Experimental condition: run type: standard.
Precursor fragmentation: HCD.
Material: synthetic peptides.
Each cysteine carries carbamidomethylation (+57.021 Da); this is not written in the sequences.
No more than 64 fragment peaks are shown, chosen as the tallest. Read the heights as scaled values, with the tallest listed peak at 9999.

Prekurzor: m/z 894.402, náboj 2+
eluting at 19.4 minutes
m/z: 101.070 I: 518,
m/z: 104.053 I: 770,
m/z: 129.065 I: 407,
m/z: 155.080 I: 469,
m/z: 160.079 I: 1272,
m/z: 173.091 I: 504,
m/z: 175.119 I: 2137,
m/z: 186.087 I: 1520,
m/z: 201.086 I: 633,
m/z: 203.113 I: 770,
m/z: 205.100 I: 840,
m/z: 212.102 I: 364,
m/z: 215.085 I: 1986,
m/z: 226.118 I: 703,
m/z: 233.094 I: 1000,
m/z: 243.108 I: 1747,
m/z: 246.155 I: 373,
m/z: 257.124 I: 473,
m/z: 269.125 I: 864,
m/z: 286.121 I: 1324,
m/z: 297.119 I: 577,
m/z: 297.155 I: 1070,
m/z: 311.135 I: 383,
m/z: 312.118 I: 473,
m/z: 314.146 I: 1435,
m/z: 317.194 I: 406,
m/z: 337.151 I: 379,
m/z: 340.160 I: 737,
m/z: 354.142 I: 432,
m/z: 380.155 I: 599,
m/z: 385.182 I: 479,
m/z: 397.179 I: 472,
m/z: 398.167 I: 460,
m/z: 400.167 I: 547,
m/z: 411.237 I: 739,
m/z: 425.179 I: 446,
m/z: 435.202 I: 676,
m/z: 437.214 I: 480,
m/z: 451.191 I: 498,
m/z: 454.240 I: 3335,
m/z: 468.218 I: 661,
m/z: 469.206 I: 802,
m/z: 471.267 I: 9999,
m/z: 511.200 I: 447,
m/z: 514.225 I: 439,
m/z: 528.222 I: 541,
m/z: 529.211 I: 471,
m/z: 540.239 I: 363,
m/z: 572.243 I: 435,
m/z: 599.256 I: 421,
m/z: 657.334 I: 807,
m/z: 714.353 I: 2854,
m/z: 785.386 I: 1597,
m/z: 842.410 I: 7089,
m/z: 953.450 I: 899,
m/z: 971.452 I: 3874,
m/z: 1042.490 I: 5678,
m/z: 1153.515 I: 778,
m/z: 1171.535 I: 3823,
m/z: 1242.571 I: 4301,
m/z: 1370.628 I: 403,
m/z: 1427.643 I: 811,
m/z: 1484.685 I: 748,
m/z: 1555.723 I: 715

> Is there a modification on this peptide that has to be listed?
The answer is no.

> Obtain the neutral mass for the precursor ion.
The m/z less the proton mass (1.00728), all multiplied by 2, is 1786.789 Da.

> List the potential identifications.
MTAGGQAEAEGAGGEPGAAR
Assignment confidence: 0.99
Competing matches: -

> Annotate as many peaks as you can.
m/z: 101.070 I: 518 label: imm. Q,
m/z: 104.053 I: 770 label: imm. M,
m/z: 129.065 I: 407 label: int AG,
m/z: 155.080 I: 469 label: int PG,
m/z: 160.079 I: 1272 label: ?,
m/z: 173.091 I: 504 label: int TA,
m/z: 175.119 I: 2137 label: y1,
m/z: 186.087 I: 1520 label: int GQ,
m/z: 201.086 I: 633 label: int AE,
m/z: 203.113 I: 770 label: ?,
m/z: 205.100 I: 840 label: a2,
m/z: 212.102 I: 364 label: ?,
m/z: 215.085 I: 1986 label: b2-H2O,
m/z: 226.118 I: 703 label: int PGA,
m/z: 233.094 I: 1000 label: b2,
m/z: 243.108 I: 1747 label: int GGQ,
m/z: 246.155 I: 373 label: y2,
m/z: 257.124 I: 473 label: int GQA,
m/z: 269.125 I: 864 label: ?,
m/z: 286.121 I: 1324 label: b3-H2O,
m/z: 297.119 I: 577 label: ?,
m/z: 297.155 I: 1070 label: int PGAA,
m/z: 311.135 I: 383 label: ?,
m/z: 312.118 I: 473 label: ?,
m/z: 314.146 I: 1435 label: int AGGQ,
m/z: 317.194 I: 406 label: y3,
m/z: 337.151 I: 379 label: ?,
m/z: 340.160 I: 737 label: ?,
m/z: 354.142 I: 432 label: ?,
m/z: 380.155 I: 599 label: ?,
m/z: 385.182 I: 479 label: ?,
m/z: 397.179 I: 472 label: ?,
m/z: 398.167 I: 460 label: ?,
m/z: 400.167 I: 547 label: b5-H2O,
m/z: 411.237 I: 739 label: ?,
m/z: 425.179 I: 446 label: ?,
m/z: 435.202 I: 676 label: ?,
m/z: 437.214 I: 480 label: ?,
m/z: 451.191 I: 498 label: ?,
m/z: 454.240 I: 3335 label: y5-NH3,
m/z: 468.218 I: 661 label: ?,
m/z: 469.206 I: 802 label: ?,
m/z: 471.267 I: 9999 label: y5,
m/z: 511.200 I: 447 label: ?,
m/z: 514.225 I: 439 label: ?,
m/z: 528.222 I: 541 label: b6-H2O,
m/z: 529.211 I: 471 label: b6-NH3,
m/z: 540.239 I: 363 label: ?,
m/z: 572.243 I: 435 label: ?,
m/z: 599.256 I: 421 label: b7-H2O,
m/z: 657.334 I: 807 label: y7,
m/z: 714.353 I: 2854 label: y8,
m/z: 785.386 I: 1597 label: y9,
m/z: 842.410 I: 7089 label: y10,
m/z: 953.450 I: 899 label: y11-H2O,
m/z: 971.452 I: 3874 label: y11,
m/z: 1042.490 I: 5678 label: y12,
m/z: 1153.515 I: 778 label: y13-H2O,
m/z: 1171.535 I: 3823 label: y13,
m/z: 1242.571 I: 4301 label: y14,
m/z: 1370.628 I: 403 label: y15,
m/z: 1427.643 I: 811 label: y16,
m/z: 1484.685 I: 748 label: y17,
m/z: 1555.723 I: 715 label: y18